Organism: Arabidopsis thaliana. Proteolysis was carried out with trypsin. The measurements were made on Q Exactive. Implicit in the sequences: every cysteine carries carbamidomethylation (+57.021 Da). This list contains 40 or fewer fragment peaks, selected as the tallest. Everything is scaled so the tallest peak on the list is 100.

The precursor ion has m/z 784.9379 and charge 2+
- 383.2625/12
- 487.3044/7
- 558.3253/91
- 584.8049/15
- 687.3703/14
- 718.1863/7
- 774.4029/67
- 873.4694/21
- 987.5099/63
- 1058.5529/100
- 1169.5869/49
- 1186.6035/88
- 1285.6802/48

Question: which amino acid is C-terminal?
K (lysine).

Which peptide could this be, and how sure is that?
AIVVQANVSEPSQVK
Est. probability: 99%

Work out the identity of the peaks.
b_4 = 383.2625, y_5 = 558.3253, y_11-18^2 = 584.8049, y_6 = 687.3703, y_7 = 774.4029, y_8 = 873.4694, y_9 = 987.5099, y_10 = 1058.5529, y_11-17 = 1169.5869, y_11 = 1186.6035, y_12 = 1285.6802

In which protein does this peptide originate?
NADPH-dependent aldehyde reductase-like protein, chloroplastic (At3g03980, Q9SQR4), residues 77 to 91 (shared; other genes: 1).

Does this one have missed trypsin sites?
No missed sites.

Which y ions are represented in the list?
y5, y6, y7, y8, y9, y10, y11 and y12.

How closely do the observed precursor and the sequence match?
m/z (calc) = 784.9358; error = +2.7 ppm.